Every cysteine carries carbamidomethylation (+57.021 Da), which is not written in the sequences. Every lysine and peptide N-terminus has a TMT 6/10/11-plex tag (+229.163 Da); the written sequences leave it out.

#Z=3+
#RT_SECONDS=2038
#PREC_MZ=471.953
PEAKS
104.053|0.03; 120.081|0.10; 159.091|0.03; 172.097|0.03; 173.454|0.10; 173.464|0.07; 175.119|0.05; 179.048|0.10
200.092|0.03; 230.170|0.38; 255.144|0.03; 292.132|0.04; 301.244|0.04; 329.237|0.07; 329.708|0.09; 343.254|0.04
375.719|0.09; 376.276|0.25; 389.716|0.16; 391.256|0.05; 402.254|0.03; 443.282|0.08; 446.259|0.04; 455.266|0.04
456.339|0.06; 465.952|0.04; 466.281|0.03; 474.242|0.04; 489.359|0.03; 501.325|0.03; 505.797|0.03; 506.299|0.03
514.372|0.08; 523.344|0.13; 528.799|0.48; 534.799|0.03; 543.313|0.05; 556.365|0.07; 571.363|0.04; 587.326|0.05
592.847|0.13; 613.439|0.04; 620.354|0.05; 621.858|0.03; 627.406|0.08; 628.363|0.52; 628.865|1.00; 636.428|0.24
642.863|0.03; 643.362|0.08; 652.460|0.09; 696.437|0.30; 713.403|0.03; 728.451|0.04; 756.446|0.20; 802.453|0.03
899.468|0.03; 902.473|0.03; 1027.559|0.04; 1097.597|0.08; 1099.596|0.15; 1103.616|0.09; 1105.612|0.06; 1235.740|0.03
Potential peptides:
#1 VNLAELFK and a sodium ion in place of a proton (+21.982 Da), position not fixed by the fragments (prob. 90%)
Protein's organism: Homo sapiens
Annotation:
376.28 → y1
523.34 → y2
636.43 → y3
543.31 → y7(2+)
329.24 → b1
443.28 → b2
556.37 → b3
627.41 → b4
534.80 → y7-17(2+)
301.24 → a1
465.95 → p-18(3+)
466.28 → p-17(3+)
120.08 → imm. F
230.17 → tag ion

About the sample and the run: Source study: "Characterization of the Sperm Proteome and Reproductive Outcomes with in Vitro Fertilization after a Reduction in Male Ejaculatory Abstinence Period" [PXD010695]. Species of origin: Homo sapiens. Conditions of this sample: material: sperm from semen; clinical group: normal. Digestion: trypsin. The spectra come from Orbitrap Fusion, and fragmentation was by HCD.